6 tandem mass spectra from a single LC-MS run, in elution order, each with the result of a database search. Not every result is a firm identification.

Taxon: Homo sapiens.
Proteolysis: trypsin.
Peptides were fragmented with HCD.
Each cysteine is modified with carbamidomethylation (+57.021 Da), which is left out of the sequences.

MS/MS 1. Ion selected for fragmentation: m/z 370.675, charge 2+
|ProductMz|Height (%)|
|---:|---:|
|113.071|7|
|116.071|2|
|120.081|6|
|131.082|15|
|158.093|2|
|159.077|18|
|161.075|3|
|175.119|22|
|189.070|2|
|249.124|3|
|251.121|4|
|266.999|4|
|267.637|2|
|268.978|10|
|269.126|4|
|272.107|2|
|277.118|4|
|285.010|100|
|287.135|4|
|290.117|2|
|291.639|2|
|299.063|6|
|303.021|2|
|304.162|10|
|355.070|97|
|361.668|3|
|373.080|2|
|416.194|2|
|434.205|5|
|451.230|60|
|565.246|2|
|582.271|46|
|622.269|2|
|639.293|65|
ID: TGMFER
Confidence in the match: near certain, 99%
Monoisotopic mass: 739.3323 Da | Species: Homo sapiens
Marked peaks: immonium F 120.08, a2 131.08, y1-NH3 158.09, b2 159.08, internal-GM-CO 161.08, y1 175.12, internal-GM 189.07, internal-FE-CO 249.12, b3-H2O 272.11, internal-FE 277.12, y2-NH3 287.14, b3 290.12, y4(2+) 291.64, y2 304.16, precursor-H2O(2+) 361.67, y3-NH3 434.21, y3 451.23, y4-NH3 565.25, y4 582.27, y5-NH3 622.27, y5 639.29

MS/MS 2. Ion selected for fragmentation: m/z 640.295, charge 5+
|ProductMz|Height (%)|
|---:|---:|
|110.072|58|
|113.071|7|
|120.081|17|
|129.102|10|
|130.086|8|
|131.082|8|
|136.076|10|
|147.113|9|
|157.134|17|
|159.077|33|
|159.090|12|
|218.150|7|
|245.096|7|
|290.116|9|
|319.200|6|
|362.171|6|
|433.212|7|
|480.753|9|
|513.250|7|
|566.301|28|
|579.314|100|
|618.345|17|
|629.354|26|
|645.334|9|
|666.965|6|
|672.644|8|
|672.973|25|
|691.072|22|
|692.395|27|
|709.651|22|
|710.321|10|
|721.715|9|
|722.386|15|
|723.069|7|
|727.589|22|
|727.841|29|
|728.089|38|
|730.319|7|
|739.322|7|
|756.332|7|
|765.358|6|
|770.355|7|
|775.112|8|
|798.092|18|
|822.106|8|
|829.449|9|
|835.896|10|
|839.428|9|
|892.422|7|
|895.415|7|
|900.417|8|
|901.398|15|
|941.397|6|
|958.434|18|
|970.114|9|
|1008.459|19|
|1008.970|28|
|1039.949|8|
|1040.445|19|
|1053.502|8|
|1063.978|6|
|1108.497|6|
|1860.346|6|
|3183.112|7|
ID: TGMFERMSLQTDEDEHSIEMHLPYTAK selected as M+1
Confidence in the match: very likely, 90%
Monoisotopic mass: 3195.4311 Da | Species: Homo sapiens
Marked peaks: immonium H 110.07, immonium F 120.08, y1-H2O 129.10, y1-NH3 130.09, a2 131.08, immonium Y 136.08, y1 147.11, b2 159.08, y2 218.15, b3 290.12, y3 319.20, internal-PYT 362.17, internal-PYTA 433.21, y8(2+) 480.75, y5 579.31, y11(2+) 645.33, y17(3+) 672.64, y17(3+) M+1 672.97, y6 692.40, y7 829.45, y14(2+) 835.90, y15(2+) 900.42, y17(2+) 1008.46, b9 1053.50, y18-NH3(2+) 1063.98

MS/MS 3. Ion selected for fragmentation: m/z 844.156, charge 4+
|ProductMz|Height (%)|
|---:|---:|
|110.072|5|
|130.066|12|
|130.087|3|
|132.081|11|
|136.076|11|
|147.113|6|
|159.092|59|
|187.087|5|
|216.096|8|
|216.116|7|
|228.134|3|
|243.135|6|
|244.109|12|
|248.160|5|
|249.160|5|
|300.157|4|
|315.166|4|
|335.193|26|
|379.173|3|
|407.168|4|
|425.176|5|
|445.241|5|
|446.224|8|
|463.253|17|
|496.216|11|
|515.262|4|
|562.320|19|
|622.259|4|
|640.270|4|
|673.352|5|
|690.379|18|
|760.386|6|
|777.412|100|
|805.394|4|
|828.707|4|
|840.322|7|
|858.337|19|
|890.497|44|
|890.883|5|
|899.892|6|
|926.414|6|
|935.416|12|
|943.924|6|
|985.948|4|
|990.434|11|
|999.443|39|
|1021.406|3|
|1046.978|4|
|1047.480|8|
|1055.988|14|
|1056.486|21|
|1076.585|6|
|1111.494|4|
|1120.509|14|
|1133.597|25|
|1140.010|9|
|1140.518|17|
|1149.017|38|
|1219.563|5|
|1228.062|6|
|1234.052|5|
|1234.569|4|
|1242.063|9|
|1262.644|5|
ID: [+42.0106]-EASHAGSWYTASGPQLNAQLEGWLSQVQSTK
Confidence in the match: very likely, 90%
Monoisotopic mass: 3372.6011 Da | Species: Homo sapiens
Marked peaks: immonium H 110.07, y1-NH3 130.09, immonium Y 136.08, y1 147.11, internal-LN 228.13, internal-LE 243.14, internal-GW 244.11, y2 248.16, internal-LEG 300.16, internal-SQV 315.17, y3 335.19, y4-H2O 445.24, y4-NH3 446.22, y4 463.25, internal-WLSQ 515.26, y5 562.32, y6-NH3 673.35, y6 690.38, y7-NH3 760.39, y7 777.41, y8 890.50, b20-H2O(2+) 1047.48, b20(2+) 1056.49, y9 1076.59, y10 1133.60, b22-H2O(2+) 1140.52, b23-NH3(2+) 1234.05, y11 1262.64

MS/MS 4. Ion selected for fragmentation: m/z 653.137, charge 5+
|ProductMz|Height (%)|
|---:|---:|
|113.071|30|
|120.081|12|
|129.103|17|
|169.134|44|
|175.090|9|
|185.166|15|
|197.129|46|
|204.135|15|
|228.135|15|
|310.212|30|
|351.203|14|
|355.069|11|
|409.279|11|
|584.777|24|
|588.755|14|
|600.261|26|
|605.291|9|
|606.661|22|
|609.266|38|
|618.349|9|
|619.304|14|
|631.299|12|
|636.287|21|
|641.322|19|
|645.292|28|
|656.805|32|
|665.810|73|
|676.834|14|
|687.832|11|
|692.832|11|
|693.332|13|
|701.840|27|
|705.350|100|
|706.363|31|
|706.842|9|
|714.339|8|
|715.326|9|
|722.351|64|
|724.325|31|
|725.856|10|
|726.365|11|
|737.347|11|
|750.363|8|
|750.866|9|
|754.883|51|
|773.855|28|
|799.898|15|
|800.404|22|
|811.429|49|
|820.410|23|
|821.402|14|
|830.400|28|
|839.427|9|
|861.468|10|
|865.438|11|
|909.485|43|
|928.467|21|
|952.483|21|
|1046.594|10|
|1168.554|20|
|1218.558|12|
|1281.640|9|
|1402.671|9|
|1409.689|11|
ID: [+42.0106]-AMESHKDEFTIIPVLVGALSESKEQEFGK
Confidence in the match: very likely, 90%
Monoisotopic mass: 3260.6275 Da | Species: Homo sapiens
Marked peaks: immonium F 120.08, y1-H2O 129.10, y2 204.14, internal-VGA 228.14, internal-IPV 310.21, y3 351.20, internal-PVLV 409.28, y10(2+) 584.78, y17(3+) 606.66, y11(2+) 641.32, y12(2+) 676.83, y13(2+) 705.35, b12-NH3(2+) 714.34, y6 737.35, y14(2+) 754.88, y15(2+) 811.43, y7 865.44, y17(2+) 909.49, y8 952.48, y10 1168.55, y11 1281.64, y13 1409.69

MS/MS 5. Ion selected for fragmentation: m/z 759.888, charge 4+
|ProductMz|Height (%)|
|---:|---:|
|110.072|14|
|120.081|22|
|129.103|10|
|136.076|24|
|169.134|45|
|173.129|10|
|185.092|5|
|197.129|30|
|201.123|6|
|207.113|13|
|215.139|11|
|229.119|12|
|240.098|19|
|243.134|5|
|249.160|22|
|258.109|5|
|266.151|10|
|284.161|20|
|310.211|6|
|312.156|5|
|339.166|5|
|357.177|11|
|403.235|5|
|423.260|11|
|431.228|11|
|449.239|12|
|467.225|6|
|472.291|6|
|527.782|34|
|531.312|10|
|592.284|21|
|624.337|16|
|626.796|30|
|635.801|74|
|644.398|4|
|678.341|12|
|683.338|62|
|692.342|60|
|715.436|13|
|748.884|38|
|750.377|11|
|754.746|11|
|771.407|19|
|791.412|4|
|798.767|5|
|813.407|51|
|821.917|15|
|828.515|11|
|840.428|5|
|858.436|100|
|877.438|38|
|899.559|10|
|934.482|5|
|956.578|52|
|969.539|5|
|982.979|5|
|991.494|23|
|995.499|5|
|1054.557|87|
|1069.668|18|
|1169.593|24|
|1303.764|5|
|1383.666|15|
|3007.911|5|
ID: [+42.0106]-SIEHLDKMGMSIIEQLDPVSFSNYLK
Confidence in the match: likely, 80%
Close rivals: SIEHLDK[+42.0106]MGMSIIEQLDPVSFSNYLK [long shot, 10%]
Positional isomers that this scan does not fully resolve.
Species: Homo sapiens
Marked peaks (first sequence): immonium H 110.07, immonium F 120.08, y1-H2O 129.10, immonium Y 136.08, a2 215.14, b2 243.13, internal-PVS-H2O 266.15, internal-PVS 284.16, internal-DPV 312.16, internal-QLD 357.18, y3 423.26, internal-PVSF 431.23, y9(2+) 527.78, y5 624.34, y6 771.41, y7-H2O 840.43, y7 858.44, b17-H2O(2+) 982.98, y9 1054.56, y10 1169.59

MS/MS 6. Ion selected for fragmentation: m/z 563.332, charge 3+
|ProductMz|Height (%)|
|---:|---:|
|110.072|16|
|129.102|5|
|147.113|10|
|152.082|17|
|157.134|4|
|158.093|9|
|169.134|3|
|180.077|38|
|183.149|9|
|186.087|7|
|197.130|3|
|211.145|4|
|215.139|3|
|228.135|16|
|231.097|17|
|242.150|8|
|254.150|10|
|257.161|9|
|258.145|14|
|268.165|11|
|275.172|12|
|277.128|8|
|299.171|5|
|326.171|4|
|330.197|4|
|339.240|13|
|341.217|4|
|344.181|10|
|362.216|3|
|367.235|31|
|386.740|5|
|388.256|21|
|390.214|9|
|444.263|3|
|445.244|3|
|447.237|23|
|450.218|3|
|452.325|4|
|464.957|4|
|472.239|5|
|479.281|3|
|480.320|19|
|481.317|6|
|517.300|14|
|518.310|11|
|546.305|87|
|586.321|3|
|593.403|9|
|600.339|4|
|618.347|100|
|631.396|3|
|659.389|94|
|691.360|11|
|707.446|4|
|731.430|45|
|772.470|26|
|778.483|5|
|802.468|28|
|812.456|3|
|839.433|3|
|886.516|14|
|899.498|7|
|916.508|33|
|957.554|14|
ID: [+42.0106]-HPIGVLLNAITELQK
Confidence in the match: near certain, 99%
Monoisotopic mass: 1686.9669 Da | Species: Homo sapiens
Marked peaks: immonium H 110.07, y1-H2O 129.10, y1 147.11, a1 152.08, internal-NA-CO 158.09, b1 180.08, internal-PI-CO 183.15, internal-NA 186.09, internal-IT-H2O 197.13, internal-PI 211.15, internal-IT 215.14, internal-LN 228.14, internal-TE 231.10, internal-LQ 242.15, y2-H2O 257.16, y2-NH3 258.15, internal-PIG 268.17, y2 275.17, b2 277.13, internal-LNA 299.17, internal-ITE-H2O 326.17, b6(2+) 330.20, internal-LLN 341.22, internal-ITE 344.18, a3 362.22, internal-PIGV 367.24, b7(2+) 386.74, y3 388.26, b3 390.21, b4 447.24, internal-TELQ 472.24, b9(2+) 479.28, internal-PIGVL 480.32, y4 517.30, a5 518.31, b5 546.31, internal-PIGVLL 593.40, y5-H2O 600.34, y5 618.35, a6 631.40, b6 659.39, y6 731.43, b7 772.47, y7 802.47, b8 886.52, y8 916.51, b9 957.55